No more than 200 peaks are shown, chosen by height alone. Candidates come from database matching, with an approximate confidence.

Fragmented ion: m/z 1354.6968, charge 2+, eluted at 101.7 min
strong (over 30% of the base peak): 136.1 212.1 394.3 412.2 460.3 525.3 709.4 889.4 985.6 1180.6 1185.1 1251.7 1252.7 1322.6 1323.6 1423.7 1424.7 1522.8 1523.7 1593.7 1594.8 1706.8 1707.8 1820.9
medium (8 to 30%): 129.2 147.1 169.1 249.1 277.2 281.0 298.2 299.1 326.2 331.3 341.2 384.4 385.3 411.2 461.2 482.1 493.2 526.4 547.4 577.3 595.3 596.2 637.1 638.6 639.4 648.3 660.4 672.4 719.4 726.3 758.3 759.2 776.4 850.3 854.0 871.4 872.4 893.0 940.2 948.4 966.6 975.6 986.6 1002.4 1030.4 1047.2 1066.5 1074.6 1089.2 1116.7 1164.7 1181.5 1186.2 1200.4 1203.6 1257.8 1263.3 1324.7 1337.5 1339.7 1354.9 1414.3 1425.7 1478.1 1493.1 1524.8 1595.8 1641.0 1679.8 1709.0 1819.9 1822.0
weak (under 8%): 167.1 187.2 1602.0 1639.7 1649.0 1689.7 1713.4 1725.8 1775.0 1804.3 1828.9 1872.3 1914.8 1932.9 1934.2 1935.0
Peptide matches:
#1 YISNPNSIILAVTAANTDMATSEALK (99%)
Modifications: none | Elemental formula: C117H194N30O41S | Cleavages seen: 17 of 25 | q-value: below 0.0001 | Neutral mass: 2707.379 Da
Marked peaks: 129.2 = y1-H2O | 147.1 = y1 | 249.1 = a2 | 277.2 = b2 | 331.3 = y3 | 460.3 = y4 | 547.4 = y5 | 648.3 = y6 | 672.4 = b6-NH3 | 719.4 = y7 | 758.3 = b7-H2O | 776.4 = b7 | 854.0 = y17^2 | 871.4 = b8-H2O | 872.4 = b8-NH3 | 889.4 = b8 | 948.4 = y9-NH3 | 985.6 = b9-NH3 | 986.6 = b9-NH3 M+1 | 1002.4 = b9 | 1066.5 = y10 | 1180.6 = y11 | 1181.5 = y11 M+1 | 1251.7 = y12 | 1252.7 = y12 M+1 | 1257.8 = a12 | 1322.6 = y13 | 1323.6 = y13 M+1 | 1423.7 = y14 | 1424.7 = y14 M+1 | 1522.8 = y15 | 1593.7 = y16 | 1594.8 = y16 M+1 | 1689.7 = y17-NH3 | 1706.8 = y17 | 1707.8 = y17 M+1 | 1725.8 = b17-H2O | 1819.9 = y18 | 1932.9 = y19

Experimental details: Derived from Xenopus laevis. Experimental condition: material: egg extract; extract: biotinylated H3.3 N-terminal tail peptide pull-down, streptavidin beads. The proteins had been digested by trypsin. Recorded with HCD fragmentation (instrument: Orbitrap Fusion). Fragment m/z values are accurate only to about 0.5.